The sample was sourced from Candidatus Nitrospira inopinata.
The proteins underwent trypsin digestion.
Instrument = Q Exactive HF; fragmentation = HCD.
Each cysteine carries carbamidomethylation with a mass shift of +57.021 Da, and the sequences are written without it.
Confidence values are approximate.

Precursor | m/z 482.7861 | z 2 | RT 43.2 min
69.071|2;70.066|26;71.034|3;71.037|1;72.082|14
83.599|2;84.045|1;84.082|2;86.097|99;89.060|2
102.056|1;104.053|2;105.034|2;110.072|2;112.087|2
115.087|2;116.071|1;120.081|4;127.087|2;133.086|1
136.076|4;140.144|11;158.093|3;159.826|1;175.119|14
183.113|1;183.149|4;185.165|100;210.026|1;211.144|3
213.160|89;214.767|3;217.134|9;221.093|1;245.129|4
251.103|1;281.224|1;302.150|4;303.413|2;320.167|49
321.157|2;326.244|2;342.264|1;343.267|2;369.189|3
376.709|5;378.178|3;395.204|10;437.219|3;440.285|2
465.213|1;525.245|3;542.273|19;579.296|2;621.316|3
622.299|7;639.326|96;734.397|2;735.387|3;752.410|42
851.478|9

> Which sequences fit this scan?
IVLPFGYR
P(correct): 99%

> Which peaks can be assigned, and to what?
70.066: P immonium; 72.082: V immonium; 86.097: L/I immonium; 112.087: R-17 immonium; 120.081: F immonium; 136.076: Y immonium; 158.093: y1-17; 175.119: y1; 183.149: internal LP-28; 185.165: a2; 211.144: internal LP; 213.160: b2; 217.134: internal PF-28; 221.093: internal GY; 245.129: internal PF; 302.150: internal PFG; 320.167: y5^2; 321.157: y2-17; 326.244: b3; 376.709: y6^2; 378.178: y3-17; 395.204: y3; 465.213: internal PFGY; 525.245: y4-17; 542.273: y4; 622.299: y5-17; 639.326: y5; 735.387: y6-17; 752.410: y6; 851.478: y7

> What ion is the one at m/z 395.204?
m/z 395.204 is due to y3, that is, the last 3 residues (GYR), charge 1+.

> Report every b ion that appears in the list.
b2 and b3.

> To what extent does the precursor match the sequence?
Referenced to the computed m/z of 482.7844, the error is +3.6 ppm.